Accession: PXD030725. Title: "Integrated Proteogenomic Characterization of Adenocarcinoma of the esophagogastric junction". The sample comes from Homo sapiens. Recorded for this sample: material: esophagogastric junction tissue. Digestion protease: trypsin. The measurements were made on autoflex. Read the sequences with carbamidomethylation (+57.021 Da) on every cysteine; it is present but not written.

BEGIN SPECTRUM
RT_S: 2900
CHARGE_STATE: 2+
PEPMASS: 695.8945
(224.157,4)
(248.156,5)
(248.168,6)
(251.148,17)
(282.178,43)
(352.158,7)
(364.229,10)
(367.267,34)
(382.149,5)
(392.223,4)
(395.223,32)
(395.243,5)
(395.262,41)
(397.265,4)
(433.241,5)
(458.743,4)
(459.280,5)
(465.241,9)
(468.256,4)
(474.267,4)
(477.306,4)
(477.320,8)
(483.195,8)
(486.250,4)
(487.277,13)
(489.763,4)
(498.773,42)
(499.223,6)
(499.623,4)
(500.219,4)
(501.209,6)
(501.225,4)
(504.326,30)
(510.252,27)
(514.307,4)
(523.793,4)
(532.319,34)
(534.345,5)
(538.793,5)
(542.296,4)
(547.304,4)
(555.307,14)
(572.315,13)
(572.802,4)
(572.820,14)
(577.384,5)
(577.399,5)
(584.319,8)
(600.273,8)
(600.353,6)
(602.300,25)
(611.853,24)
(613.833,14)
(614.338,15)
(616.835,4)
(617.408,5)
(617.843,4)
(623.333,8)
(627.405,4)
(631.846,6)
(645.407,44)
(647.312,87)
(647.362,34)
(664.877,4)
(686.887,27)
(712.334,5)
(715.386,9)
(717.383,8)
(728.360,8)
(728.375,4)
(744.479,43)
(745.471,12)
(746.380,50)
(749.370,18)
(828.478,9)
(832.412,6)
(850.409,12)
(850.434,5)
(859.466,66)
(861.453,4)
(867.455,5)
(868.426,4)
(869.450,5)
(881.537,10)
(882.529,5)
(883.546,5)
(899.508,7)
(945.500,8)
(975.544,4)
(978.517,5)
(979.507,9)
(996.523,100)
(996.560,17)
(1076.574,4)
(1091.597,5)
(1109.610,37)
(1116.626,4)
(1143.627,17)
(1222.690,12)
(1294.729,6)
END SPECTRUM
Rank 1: PALLHLVHDFTK, very strong, 99%
Modifications: none | Theoretical neutral mass: 1389.7769 Da | Error: -1.7 ppm | Explained intensity: 74% | Bond coverage: 10 of 11 | From protein: Solute carrier family 12 member 2 (SLC12A2, P55011) | Position in protein: 802-813 | Neutral mass: 1389.774 Da | Stretches of unproven order: T11-K12
Marked peaks:
996.523,y8
647.312,y5
859.466,y7
746.380,y6
645.407,b6
282.178,b3
744.479,b7
498.773,y8 2+
395.262,b4
1109.610,y9
367.267,a4
532.319,b5
647.362,y11 2+
395.223,y3
504.326,a5
686.887,precursor-H2O 2+
510.252,y4
611.853,y10 2+
251.148,internal-LH
996.560,b9
1143.627,b10
614.338,b11-H2O 2+ isotope
555.307,y9 2+
613.833,b11-H2O 2+
572.820,b10 2+ isotope
487.277,internal-HLVH
572.315,b10 2+
1222.690,y10
881.537,b8
979.507,y8-NH3
465.241,internal-LVHD
477.320,internal-LLHL
352.158,internal-VHD
501.209,internal-HDFT
978.517,y8-H2O
248.156,y2
617.408,a6
1091.597,y9-H2O
728.375,y6-H2O
489.763,y8-H2O 2+
627.405,b6-H2O
514.307,b5-H2O